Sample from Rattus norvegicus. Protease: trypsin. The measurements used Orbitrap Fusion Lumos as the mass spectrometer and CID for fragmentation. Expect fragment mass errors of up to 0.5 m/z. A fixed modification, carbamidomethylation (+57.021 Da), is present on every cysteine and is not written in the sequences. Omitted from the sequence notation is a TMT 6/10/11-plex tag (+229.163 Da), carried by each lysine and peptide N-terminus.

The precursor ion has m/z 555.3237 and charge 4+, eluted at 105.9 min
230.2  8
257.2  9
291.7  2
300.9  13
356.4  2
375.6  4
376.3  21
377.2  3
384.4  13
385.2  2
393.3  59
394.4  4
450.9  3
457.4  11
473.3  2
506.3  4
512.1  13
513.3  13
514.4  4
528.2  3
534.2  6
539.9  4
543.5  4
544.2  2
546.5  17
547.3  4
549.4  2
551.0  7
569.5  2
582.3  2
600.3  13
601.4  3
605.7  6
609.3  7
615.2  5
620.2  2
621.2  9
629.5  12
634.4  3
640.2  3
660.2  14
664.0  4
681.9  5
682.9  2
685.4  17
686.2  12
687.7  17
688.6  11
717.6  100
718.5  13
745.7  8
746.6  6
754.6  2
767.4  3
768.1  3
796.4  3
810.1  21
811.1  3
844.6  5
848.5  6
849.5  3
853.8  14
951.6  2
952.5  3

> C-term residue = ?
K, that is, lysine.

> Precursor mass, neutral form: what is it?
The m/z less the proton mass (1.00728), all multiplied by 4, is 2217.266 Da.

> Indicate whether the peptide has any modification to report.
No, nothing to report.

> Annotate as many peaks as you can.
717.6 b9++ | 393.3 y5++ | 810.1 b11++ | 376.3 y1 | 685.4 b5 | 853.8 b12++ | 660.2 b8++ | 512.1 y9+++ | 513.3 y2 | 300.9 y3++ | 600.3 y3 | 629.5 y7++ | 457.4 b3 | 257.2 y2++ | 848.5 b6 | 514.4 y2 iso1 | 601.4 y3 iso1 | 377.2 y1 iso1 | 849.5 b6 iso1

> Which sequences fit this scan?
1) AVGVEYIKDGQSHK, 99%

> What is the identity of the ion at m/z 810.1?
At m/z 810.1: b11++, corresponding to the first 11 residues (AVGVEYIKDGQ), charge 2+.

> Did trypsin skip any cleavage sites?
1 (after K8).

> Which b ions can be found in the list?
b3, b5, b6, b8, b9, b11 and b12.

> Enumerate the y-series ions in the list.
y1, y2, y3, y5, y7 and y9.